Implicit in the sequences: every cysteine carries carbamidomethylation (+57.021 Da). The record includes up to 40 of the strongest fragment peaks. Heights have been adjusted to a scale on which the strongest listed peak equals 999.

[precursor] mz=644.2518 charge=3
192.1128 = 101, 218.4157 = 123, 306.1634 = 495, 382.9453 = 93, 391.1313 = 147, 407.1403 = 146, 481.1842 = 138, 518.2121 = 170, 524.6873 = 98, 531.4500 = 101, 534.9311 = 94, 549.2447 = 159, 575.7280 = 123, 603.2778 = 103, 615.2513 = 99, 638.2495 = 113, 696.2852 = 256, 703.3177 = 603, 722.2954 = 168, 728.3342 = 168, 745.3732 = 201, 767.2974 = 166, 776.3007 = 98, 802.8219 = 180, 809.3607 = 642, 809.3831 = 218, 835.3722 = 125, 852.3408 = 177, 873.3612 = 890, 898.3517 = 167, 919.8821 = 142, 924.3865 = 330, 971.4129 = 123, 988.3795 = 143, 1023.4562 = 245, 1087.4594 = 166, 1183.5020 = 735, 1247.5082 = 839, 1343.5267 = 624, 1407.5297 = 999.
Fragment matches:
306.1634: y2+
549.2447: y5+
696.2852: y6+
898.3517: y8+
518.2121: y9++
575.7280: y10++
1247.5082: y11+
1407.5297: y12+
703.3177: y7-CH4SO+
1183.5020: y11-CH4SO+
615.2513: y11-H2O++
1343.5267: y12-CH4SO+
407.1403: b3-H2O+
638.2495: precursor-H2O+++
391.1313: internal M[Oxidation]GAD
481.1842: internal PDHM
Putative IDs: {"YTCVCPDHMAM[Oxidation]GADMR": "98%"}
Elemental formula: C76H119N23O26S5 | Matched intensity: 54% | Backbone bonds with an ion: 8 of 15 | Source protein: Low-density lipoprotein receptor-like (ldlrb, A0A8D0DDB6) | Protein positions: 701-716 | Order not fixed by the main ion series: Y1-V4, M9-A10, G12-D14, M15-R16

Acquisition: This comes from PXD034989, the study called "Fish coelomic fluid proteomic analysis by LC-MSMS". Enzymatic digestion was performed using trypsin. Data acquired on timsTOF Pro.